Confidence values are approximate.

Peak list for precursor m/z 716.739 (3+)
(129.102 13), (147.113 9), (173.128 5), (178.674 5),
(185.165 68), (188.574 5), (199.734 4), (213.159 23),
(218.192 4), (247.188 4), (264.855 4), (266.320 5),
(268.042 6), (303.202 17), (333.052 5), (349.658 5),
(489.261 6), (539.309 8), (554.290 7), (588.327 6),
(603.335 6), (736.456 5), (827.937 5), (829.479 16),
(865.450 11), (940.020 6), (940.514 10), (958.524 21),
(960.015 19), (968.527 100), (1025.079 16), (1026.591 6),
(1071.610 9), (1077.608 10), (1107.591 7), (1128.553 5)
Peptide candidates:
  VLGPVRPETQLELNIADGVK [high, 90%]
Modified residues: none; Calculated monoisotopic mass: 2147.1950 Da; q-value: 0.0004; Organism: Eubacterium maltosivorans; Order not shown by the fragments: P4-Q10, L13-I15, A16-D17, G18-V19
Fragment assignments:
(129.102 13) = y1-18, (147.113 9) = y1, (173.128 5) = unknown, (178.674 5) = unknown,
(185.165 68) = a2, (188.574 5) = unknown, (199.734 4) = unknown, (213.159 23) = b2,
(218.192 4) = unknown, (247.188 4) = unknown, (264.855 4) = unknown, (266.320 5) = unknown,
(268.042 6) = unknown, (303.202 17) = y3, (333.052 5) = unknown, (349.658 5) = unknown,
(489.261 6) = y5, (539.309 8) = b10^2+, (554.290 7) = unknown, (588.327 6) = unknown,
(603.335 6) = unknown, (736.456 5) = unknown, (827.937 5) = unknown, (829.479 16) = y8,
(865.450 11) = unknown, (940.020 6) = y17^2+, (940.514 10) = y9-18, (958.524 21) = y9,
(960.015 19) = y18-17^2+, (968.527 100) = y18^2+, (1025.079 16) = y19^2+, (1026.591 6) = unknown,
(1071.610 9) = y10, (1077.608 10) = b10, (1107.591 7) = unknown, (1128.553 5) = unknown

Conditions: The sample derives from Eubacterium maltosivorans. The sample: material: cells; medium: basal medium with 2.5 g/L peptone and 2.5 g/L yeast extract; treatment: betaine; dose: 20 mM; time: late exponential phase. The protease used was trypsin. Recorded with HCD fragmentation (instrument: Orbitrap Exploris 480).